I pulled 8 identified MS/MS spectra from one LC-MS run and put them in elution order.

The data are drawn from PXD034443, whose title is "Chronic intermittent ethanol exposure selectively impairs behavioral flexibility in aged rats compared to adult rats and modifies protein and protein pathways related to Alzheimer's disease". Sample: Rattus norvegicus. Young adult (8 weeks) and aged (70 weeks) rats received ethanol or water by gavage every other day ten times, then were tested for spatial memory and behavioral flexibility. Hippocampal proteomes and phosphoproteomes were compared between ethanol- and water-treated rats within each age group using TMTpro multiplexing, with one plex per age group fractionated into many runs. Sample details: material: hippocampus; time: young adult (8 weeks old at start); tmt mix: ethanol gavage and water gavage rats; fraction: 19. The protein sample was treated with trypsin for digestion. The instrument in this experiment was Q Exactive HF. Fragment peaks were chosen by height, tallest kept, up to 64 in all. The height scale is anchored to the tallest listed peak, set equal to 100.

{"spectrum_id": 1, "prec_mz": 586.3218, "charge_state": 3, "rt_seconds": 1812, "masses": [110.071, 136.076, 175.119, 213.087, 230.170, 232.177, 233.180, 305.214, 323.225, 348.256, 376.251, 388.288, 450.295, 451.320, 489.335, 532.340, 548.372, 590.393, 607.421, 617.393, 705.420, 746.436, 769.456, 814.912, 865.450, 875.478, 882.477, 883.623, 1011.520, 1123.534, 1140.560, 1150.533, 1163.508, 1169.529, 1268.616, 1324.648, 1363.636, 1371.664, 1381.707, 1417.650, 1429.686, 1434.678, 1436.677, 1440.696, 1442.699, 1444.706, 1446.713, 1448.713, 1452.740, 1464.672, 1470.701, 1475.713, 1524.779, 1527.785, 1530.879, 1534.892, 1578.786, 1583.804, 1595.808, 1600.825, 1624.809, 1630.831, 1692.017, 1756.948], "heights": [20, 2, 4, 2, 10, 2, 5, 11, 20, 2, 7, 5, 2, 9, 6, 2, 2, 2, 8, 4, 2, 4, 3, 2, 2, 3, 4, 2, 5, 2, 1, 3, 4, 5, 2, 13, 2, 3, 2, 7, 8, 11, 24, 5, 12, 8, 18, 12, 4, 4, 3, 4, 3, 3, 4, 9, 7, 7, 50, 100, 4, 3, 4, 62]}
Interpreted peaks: 1756.948 [p], 305.214 [whole tag], 451.320 [y1], 607.421 [y2], 376.251 [b1], 489.335 [b2], 1011.520 [y5], 617.393 [b3], 746.436 [b4], 882.477 [y4], 1150.533 [b7], 875.478 [b5], 1381.707 [y8], 590.393 [y2-NH3], 1123.534 [y6-NH3], 865.450 [y4-NH3], 705.420 [y3-NH3], 1268.616 [y7], 348.256 [a1], 1140.560 [y6]
Candidate sequences:
1) (tmtpro)-ALQEEC(cam)DRK(tmtpro) (strong, 90%)
Monoisotopic mass: 1755.9435 Da; Precursor error: +0.1 ppm; Cleavages seen: 7 of 8; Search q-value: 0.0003

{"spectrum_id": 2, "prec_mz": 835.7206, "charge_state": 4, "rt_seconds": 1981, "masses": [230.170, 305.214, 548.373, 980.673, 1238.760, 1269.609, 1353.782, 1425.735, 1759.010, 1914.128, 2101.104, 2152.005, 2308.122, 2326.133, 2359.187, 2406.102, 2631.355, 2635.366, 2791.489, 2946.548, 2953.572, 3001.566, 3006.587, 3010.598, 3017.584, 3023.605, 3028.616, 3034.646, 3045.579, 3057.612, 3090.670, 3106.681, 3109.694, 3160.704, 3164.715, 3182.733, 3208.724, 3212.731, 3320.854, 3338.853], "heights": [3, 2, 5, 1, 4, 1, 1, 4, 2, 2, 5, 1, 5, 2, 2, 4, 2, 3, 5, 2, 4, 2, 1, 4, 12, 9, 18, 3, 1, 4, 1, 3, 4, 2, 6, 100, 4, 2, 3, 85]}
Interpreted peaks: 548.373 [y2], 1238.760 [y5], 1425.735 [b7], 305.214 [whole tag], 980.673 [y3], 1353.782 [y6]
Candidate sequences:
1) (tmtpro)-GEK(tmtpro)EEEDK(tmtpro)EDEEK(tmtpro)PK(tmtpro) (strong, 90%)
Monoisotopic mass: 3338.8524 Da; Precursor error: +0.3 ppm; Cleavages seen: 5 of 14; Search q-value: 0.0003

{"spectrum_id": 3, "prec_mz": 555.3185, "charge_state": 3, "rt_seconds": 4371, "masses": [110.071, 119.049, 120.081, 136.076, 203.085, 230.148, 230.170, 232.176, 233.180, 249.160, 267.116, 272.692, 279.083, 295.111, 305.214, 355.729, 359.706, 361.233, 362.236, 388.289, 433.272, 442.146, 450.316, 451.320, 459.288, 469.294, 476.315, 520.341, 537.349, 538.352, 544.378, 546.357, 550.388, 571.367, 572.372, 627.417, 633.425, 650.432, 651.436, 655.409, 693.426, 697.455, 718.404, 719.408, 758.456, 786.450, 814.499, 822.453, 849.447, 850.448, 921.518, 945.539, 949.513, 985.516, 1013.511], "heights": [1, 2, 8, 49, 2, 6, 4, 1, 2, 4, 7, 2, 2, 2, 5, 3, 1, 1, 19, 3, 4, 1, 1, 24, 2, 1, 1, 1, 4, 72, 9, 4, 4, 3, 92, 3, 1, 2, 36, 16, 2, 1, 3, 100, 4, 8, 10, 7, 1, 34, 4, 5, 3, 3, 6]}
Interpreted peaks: 719.408 [b4], 572.372 [b3], 538.352 [y2], 136.076 [immonium Y], 651.436 [y3], 850.448 [b5], 451.320 [y1], 362.236 [b1], 655.409 [b4-CH4SO], 814.499 [y4], 544.378 [a3], 786.450 [b5-CH4SO], 822.453 [a5], 267.116 [internal MY-CO], 1013.511 [b6], 945.539 [y5], 305.214 [whole tag], 949.513 [b6-CH4SO], 985.516 [a6], 295.111 [internal MY], 459.288 [b2], 279.083 [internal M(ox)M], 520.341 [y2-H2O], 633.425 [y3-H2O], 442.146 [internal M(ox)MY]
Candidate sequences:
1) (tmtpro)-GPLM(ox)MYISK(tmtpro) (very strong, 99%)
Monoisotopic mass: 1662.9334 Da; Precursor error: +0.2 ppm; Cleavages seen: 8 of 8; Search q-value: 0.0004

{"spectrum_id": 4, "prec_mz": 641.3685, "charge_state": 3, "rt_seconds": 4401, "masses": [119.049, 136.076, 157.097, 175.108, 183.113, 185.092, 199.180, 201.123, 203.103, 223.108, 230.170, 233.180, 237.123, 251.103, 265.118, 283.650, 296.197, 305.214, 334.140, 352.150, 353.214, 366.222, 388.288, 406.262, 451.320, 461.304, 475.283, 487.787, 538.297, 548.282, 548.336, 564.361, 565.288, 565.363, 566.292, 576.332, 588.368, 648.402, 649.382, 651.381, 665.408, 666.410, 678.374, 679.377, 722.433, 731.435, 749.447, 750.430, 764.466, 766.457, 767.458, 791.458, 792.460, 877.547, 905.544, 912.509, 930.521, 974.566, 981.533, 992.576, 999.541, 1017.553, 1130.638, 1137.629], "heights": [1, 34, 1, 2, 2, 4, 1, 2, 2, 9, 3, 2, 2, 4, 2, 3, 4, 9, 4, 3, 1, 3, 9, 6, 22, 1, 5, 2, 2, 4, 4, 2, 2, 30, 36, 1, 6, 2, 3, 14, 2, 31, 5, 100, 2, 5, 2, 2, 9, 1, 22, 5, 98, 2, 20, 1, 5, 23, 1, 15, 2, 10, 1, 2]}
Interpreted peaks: 679.377 [b3], 792.460 [b4], 566.292 [b2], 136.076 [immonium Y], 666.410 [y3], 565.363 [y2], 974.566 [b6-H2O], 767.458 [y4], 451.320 [y1], 905.544 [b5], 992.576 [b6], 651.381 [a3], 1017.553 [y6], 223.108 [internal SY-CO], 764.466 [a4], 305.214 [whole tag], 406.262 [b1], 930.521 [y5], 548.282 [b2-H2O], 548.336 [y2-NH3], 185.092 [internal TT-H2O], 251.103 [internal SY], 334.140 [internal SYT-H2O], 352.150 [internal SYT], 649.382 [y3-NH3], 750.430 [y4-NH3], 175.108 [internal TT-CO], 201.123 [internal IS], 999.541 [y6-H2O], 237.123 [internal YT-CO], 265.118 [internal YT], 183.113 [internal IS-H2O], 538.297 [a2], 1137.629 [b7-H2O], 749.447 [y4-H2O], 203.103 [internal TT], 648.402 [y3-H2O], 877.547 [a5], 1130.638 [y7], 912.509 [y5-H2O]
Candidate sequences:
1) (tmtpro)-TC(cam)LLISYTTNK(tmtpro) (very strong, 99%)
Monoisotopic mass: 1921.0840 Da; Precursor error: -0.2 ppm; Cleavages seen: 10 of 10; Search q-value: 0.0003

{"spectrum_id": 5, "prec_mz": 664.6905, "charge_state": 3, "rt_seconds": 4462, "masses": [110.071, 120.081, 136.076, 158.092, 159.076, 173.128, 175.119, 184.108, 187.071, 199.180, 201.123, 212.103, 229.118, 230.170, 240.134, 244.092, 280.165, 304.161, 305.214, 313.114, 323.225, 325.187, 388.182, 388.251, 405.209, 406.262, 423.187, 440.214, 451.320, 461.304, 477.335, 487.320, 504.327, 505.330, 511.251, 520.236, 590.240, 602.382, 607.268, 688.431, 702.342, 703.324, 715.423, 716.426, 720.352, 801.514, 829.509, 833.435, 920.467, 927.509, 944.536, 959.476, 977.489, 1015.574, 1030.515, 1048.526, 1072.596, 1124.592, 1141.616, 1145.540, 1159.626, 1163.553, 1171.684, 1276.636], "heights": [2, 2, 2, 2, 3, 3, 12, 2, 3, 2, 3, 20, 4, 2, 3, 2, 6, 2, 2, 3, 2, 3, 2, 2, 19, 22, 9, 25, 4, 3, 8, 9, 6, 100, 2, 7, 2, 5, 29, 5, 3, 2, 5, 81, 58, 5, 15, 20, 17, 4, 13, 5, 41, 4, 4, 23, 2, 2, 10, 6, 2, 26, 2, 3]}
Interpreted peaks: 505.330 [b2], 716.426 [b4], 720.352 [y6], 977.489 [y9], 607.268 [y5], 1163.553 [y11], 440.214 [internal PNID], 1048.526 [y10], 406.262 [b1], 833.435 [y7], 212.103 [internal PN], 405.209 [y3], 920.467 [y8], 829.509 [b5], 944.536 [b6], 175.119 [y1], 1141.616 [b9-H2O], 487.320 [b2-H2O], 477.335 [a2], 520.236 [y4], 1145.540 [y11-H2O], 959.476 [y9-H2O], 602.382 [b3], 801.514 [a5], 688.431 [a4], 1030.515 [y10-H2O], 1015.574 [b7], 229.118 [internal ID], 927.509 [b6-NH3], 173.128 [internal SI-CO], 187.071 [internal DA], 201.123 [internal SI], 325.187 [internal PNI], 159.076 [internal DA-CO], 702.342 [y6-H2O], 1276.636 [y12], 1072.596 [b8], 184.108 [internal PN-CO], 590.240 [y5-NH3], 703.324 [y6-NH3], 305.214 [whole tag], 1159.626 [b9], 304.161 [y2], 158.092 [y1-NH3], 511.251 [internal PNIDA], 388.182 [y3-NH3], 244.092 [internal DAG]
Candidate sequences:
1) (tmtpro)-TVPNIDAGSIISDTER (very strong, 99%)
Monoisotopic mass: 1991.0496 Da; Precursor error: +0.0 ppm; Cleavages seen: 15 of 15; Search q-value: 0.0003

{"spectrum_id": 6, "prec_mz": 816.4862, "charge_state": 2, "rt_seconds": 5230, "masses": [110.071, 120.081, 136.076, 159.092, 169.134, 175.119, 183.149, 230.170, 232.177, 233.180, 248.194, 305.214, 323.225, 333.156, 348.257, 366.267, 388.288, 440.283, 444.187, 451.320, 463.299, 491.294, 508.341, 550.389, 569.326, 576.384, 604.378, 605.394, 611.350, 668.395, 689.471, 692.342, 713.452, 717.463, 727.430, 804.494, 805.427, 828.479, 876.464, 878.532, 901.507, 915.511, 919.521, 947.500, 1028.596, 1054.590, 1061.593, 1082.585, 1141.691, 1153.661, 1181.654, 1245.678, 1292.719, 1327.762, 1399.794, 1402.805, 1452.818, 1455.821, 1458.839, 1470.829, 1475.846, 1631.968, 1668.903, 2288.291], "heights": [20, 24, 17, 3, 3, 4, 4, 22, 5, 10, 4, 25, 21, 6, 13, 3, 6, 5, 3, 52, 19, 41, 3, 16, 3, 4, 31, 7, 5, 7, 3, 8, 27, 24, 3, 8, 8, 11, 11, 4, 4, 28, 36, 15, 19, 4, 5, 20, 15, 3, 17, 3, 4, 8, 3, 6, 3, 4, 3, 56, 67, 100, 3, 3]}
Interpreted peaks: 1631.968 [p], 451.320 [y1], 491.294 [b1], 919.521 [b5], 604.378 [b2], 915.511 [y5], 713.452 [y3], 305.214 [whole tag], 717.463 [b3], 1082.585 [b6], 1028.596 [y6], 463.299 [a1], 136.076 [immonium Y], 1181.654 [b7], 550.389 [y2], 828.479 [y4], 804.494 [b4], 1054.590 [a6], 901.507 [b5-H2O], 576.384 [a2], 159.092 [immonium W], 689.471 [a3], 1153.661 [a7]
Candidate sequences:
1) (tmtpro)-WLLSDYVK(tmtpro) (very strong, 99%)
Monoisotopic mass: 1630.9580 Da; Precursor error: -0.1 ppm; Cleavages seen: 7 of 7; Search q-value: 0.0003

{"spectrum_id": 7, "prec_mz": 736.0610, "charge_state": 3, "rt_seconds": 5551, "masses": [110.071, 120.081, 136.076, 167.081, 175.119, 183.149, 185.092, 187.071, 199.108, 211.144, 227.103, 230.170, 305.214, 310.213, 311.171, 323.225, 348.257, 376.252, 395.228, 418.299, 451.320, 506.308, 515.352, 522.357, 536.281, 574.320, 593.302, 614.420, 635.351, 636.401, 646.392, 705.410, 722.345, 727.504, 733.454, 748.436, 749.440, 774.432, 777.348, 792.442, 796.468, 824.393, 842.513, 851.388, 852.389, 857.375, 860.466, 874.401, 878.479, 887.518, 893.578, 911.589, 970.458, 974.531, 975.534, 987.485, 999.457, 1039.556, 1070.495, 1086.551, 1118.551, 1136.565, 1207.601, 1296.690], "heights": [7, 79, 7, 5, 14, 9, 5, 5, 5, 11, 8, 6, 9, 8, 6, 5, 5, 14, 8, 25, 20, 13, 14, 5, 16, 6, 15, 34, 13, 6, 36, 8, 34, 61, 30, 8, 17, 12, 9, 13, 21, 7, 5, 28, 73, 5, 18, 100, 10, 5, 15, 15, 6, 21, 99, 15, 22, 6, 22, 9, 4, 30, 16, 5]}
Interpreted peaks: 120.081 [immonium F], 646.392 [b3], 418.299 [b1], 796.468 [y7-CH4SO], 860.466 [y7], 175.119 [y1], 515.352 [b2], 305.214 [whole tag], 1039.556 [y9-CH4SO], 842.513 [b5]
Candidate sequences:
1) (tmtpro)-IPMPVNFNEPLSM(ox)LQR (strong, 90%)
Monoisotopic mass: 2205.1611 Da; Precursor error: +0.0 ppm; Cleavages seen: 6 of 15; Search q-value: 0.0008
Probable co-eluting peptide: (tmtpro)-AC(cam)GEEFAC(cam)PELEALFR, charge 3, m/z 735.02; its peaks: 506.308 [y4], 536.281 [b2], 593.302 [b3], 635.351 [y5], 722.345 [b4], 748.436 [y6], 851.388 [b5], 974.531 [y8]

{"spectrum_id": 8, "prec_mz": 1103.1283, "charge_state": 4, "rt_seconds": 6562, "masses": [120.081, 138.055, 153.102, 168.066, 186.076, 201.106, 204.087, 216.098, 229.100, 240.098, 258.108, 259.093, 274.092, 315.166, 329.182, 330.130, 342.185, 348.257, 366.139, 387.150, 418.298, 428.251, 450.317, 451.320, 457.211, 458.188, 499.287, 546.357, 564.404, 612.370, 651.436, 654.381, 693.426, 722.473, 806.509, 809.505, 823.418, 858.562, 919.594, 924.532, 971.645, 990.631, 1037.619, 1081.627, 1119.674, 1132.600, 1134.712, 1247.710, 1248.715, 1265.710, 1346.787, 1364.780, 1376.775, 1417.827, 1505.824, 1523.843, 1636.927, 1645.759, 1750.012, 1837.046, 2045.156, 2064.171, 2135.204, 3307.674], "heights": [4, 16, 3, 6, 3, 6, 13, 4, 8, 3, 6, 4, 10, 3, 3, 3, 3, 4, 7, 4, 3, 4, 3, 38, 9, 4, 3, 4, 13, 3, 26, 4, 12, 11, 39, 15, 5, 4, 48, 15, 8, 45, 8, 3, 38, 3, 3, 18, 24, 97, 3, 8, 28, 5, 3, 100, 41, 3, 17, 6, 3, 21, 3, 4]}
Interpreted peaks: 1523.843 [b10], 1265.710 [y9], 919.594 [b5], 990.631 [b6], 1636.927 [b11], 806.509 [b4], 451.320 [y1], 1119.674 [b7], 1376.775 [b9], 651.436 [y3], 1248.715 [b8], 2064.171 [b15], 1247.710 [y9-H2O], 1750.012 [b12], 924.532 [y6], 809.505 [y5], 564.404 [y2], 693.426 [b3], 722.473 [y4], 457.211 [internal PMLD], 1364.780 [y10], 229.100 [internal PM], 1037.619 [y7], 1837.046 [b13], 201.106 [internal PM-CO], 258.108 [internal EQ], 216.098 [internal SQ], 458.188 [internal AEEQ], 120.081 [immonium F], 546.357 [b2], 259.093 [internal EE], 428.251 [internal LSQV], 387.150 [internal EEQ], 2135.204 [b16], 240.098 [internal EQ-H2O], 418.298 [b1], 1505.824 [b10-H2O], 315.166 [internal SQV], 342.185 [internal PML], 330.130 [internal AEE], 329.182 [internal LSQ]
Candidate sequences:
1) (tmtpro)-LQFILAEEQFILSQVALLEQVNTLVPMLDSASIK(tmtpro) (very strong, 99%)
Monoisotopic mass: 4408.4828 Da; Precursor error: +0.3 ppm; Cleavages seen: 24 of 33; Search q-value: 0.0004